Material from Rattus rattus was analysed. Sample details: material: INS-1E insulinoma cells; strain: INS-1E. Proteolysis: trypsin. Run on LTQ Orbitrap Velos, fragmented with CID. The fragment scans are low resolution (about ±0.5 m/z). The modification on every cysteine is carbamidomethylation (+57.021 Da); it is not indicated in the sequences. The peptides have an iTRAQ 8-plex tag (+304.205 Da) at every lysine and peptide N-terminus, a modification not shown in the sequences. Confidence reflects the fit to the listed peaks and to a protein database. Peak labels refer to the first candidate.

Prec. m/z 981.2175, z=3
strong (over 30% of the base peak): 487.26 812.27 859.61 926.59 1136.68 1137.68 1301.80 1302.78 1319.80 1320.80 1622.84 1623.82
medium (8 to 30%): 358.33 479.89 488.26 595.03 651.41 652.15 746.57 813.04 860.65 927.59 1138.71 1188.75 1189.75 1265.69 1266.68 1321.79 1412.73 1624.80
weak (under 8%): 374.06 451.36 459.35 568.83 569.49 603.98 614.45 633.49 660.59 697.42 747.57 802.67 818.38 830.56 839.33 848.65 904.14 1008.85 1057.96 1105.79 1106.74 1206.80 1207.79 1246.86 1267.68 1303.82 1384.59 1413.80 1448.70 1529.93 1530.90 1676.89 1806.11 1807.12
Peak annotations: {"y3": 451.36, "y4": 614.45, "y7": 926.59, "y9": 1136.68, "y9^2": 568.83, "y10": 1265.69, "y11": 1412.73, "y13": 1622.84, "y13^2": 812.27, "b4": 746.57, "b5": 859.61, "b6^2": 479.89, "b7": 1105.79, "b8": 1206.80, "b9": 1319.80, "b11": 1529.93, "b12": 1676.89, "b12^2": 839.33, "b13": 1806.11, "b15^2": 1008.85, "b21^2": 1384.59, "b2-18": 487.26, "b8-18": 1188.75, "b9-18": 1301.80, "b2-18 13C": 488.26, "b4 13C": 747.57, "b5 13C": 860.65, "y7 13C": 927.59, "b7 13C": 1106.74, "y9 13C": 1137.68, "y10 13C": 1266.68, "b9-18 13C": 1302.78, "b9 13C": 1320.80, "y11 13C": 1413.80, "b11 13C": 1530.90, "y13 13C": 1623.82, "b13 13C": 1807.12}
Likeliest peptide: EAQLLVFTIPIFEPLPSQYYIR
How sure: 99%
Close rivals: nothing close
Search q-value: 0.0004 | From protein: Activating signal cointegrator 1 complex subunit 3 (Ascc3, F1LPQ2) | Residues: 1250-1271 | Neutral mass: 2940.631 Da